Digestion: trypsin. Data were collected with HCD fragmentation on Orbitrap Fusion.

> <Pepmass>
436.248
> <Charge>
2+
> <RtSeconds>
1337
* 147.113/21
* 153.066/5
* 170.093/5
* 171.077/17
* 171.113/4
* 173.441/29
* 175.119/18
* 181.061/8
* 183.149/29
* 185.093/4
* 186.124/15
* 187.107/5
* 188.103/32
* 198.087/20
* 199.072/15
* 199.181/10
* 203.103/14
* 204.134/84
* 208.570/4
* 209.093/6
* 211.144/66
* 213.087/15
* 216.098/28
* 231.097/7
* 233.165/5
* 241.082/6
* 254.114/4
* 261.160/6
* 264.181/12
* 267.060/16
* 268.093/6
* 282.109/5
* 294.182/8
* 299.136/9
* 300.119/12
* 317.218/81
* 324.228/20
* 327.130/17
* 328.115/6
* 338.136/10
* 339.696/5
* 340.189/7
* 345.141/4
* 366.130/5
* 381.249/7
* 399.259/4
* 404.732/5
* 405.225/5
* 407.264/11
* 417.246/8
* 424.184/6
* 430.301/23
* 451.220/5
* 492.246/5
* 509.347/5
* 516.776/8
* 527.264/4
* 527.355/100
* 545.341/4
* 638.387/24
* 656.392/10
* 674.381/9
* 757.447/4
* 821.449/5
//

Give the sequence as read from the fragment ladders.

Given a precursor m/z of 436.248 and a charge of 2+, the neutral mass equals 870.481 Da.

y ladder as read from the C-terminus, with water plus a proton (19.018) as the base:
y1 147.113: +128.095 = K
y2 204.134: +57.021 = G
y3 317.218: +113.084 = L/I
y4 430.301: +113.083 = L/I
y5 527.355: +97.054 = P
y6 656.392: +129.037 = E
y7 757.447: +101.055 = T
Interval from the last y ion to the full peptide (MH+): 114.04 = N

b-ion ladder, read starting at the N-terminus, from a single proton (1.007):
b2 216.098: +215.091 = a gap (could be N + T, or Q + S, in either order)
b3 345.141: +129.043 = E

The peptide comes out as NTEPLIGK, calculated mass 870.481 Da. The steps do not tell L from I, so the letters chosen there are not shown by the ladders.

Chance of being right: 99%
Ion assignments: 147.113 = y1; 171.113 = int. IG; 183.149 = int. PL-28; 186.124 = y2-18; 187.107 = y2-17; 188.103 = a2; 198.087 = b2-18; 199.072 = b2-17; 203.103 = int. TE-28; 204.134 = y2; 211.144 = int. PL; 213.087 = int. TE-18; 216.098 = b2; 231.097 = int. TE; 264.181 = y5^2; 317.218 = y3; 324.228 = int. PLI; 327.130 = b3-18; 328.115 = b3-17; 340.189 = int. EPL; 345.141 = b3; 381.249 = int. PLIG; 424.184 = b4-18; 430.301 = y4; 527.355 = y5; 638.387 = y6-18; 656.392 = y6; 757.447 = y7